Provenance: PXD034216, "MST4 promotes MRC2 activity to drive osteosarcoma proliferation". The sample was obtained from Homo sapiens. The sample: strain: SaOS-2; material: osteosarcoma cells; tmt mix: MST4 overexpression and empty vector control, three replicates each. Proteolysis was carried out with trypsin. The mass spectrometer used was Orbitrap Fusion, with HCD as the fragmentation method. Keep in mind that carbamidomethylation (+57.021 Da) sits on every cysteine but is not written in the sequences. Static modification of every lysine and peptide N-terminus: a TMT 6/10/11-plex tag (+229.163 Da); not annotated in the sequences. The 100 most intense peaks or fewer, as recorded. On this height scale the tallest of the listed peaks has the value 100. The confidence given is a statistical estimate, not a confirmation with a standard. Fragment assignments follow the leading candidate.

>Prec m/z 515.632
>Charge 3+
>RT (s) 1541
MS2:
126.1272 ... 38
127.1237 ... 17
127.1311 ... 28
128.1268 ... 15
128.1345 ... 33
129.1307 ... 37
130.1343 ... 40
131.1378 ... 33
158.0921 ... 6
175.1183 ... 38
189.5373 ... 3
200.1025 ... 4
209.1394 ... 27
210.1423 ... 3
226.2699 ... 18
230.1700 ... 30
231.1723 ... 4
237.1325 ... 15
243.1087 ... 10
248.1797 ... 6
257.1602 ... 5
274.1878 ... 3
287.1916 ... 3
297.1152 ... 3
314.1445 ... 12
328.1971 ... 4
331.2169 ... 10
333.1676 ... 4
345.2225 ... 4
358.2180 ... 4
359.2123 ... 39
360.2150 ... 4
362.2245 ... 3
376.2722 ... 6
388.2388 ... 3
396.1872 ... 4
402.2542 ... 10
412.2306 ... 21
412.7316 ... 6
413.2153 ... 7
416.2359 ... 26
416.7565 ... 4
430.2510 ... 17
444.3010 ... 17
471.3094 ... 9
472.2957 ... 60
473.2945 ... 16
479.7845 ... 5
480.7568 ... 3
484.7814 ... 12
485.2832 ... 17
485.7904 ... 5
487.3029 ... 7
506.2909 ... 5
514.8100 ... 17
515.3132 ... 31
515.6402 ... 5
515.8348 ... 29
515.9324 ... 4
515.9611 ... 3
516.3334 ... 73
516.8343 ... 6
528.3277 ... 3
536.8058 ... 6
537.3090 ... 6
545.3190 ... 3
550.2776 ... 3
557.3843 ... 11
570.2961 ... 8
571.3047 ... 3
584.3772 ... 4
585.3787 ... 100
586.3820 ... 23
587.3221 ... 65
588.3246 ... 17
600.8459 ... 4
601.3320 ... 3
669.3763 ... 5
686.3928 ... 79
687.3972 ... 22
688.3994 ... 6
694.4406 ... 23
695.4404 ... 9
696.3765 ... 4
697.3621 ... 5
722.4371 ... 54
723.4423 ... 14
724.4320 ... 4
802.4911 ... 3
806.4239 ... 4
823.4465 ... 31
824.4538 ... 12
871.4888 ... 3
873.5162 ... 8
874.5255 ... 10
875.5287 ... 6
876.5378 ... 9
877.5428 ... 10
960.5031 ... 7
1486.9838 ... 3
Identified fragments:
175.1183 → y1 +R
274.1878 → y2 +V
345.2225 → y3 +A
587.3221 → y5 +NQ
686.3928 → y6 +V
823.4465 → y7 +H
412.2306 → y7++
960.5031 → y8 +H
480.7568 → y8++
359.2123 → b1 +E
472.2957 → b2 +I
585.3787 → b3 +L
722.4371 → b4 +H
430.2510 → b5++ +H
479.7845 → b6++ +V
536.8058 → b7++ +N
158.0921 → y1-NH3
257.1602 → y2-NH3
328.1971 → y3-NH3
570.2961 → y5-NH3
806.4239 → y7-NH3
331.2169 → a1
444.3010 → a2
557.3843 → a3
694.4406 → a4
200.1025 → int. QA
209.1394 → int. HV-CO
237.1325 → int. HV
243.1087 → int. NQ
314.1445 → int. NQA
413.2153 → int. VNQA
230.1700 → tag ion
126.1272 → tag reporter
127.1237 → tag reporter
127.1311 → tag reporter
128.1268 → tag reporter
128.1345 → tag reporter
129.1307 → tag reporter
130.1343 → tag reporter
131.1378 → tag reporter
210.1423 → int. HV-CO M+1
231.1723 → tag ion M+1
360.2150 → b1 M+1
412.7316 → y7++ M+1
473.2945 → b2 M+1
537.3090 → b7++ M+1
571.3047 → y5-NH3 M+1
586.3820 → b3 M+1
588.3246 → y5 M+1
687.3972 → y6 M+1
688.3994 → y6 M+2
695.4404 → a4 M+1
723.4423 → b4 M+1
824.4538 → y7 M+1
Best hit: EILHHVNQAVR [99%]
Monoisotopic mass: 1543.8786 Da; Intensity explained: 73%; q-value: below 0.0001; Protein: Rho guanine nucleotide exchange factor 1 (ARHGEF1, Q92888); Position in protein: 597-607; Organism: Homo sapiens; Neutral mass: 1543.874 Da; Residues whose order the peaks leave open: none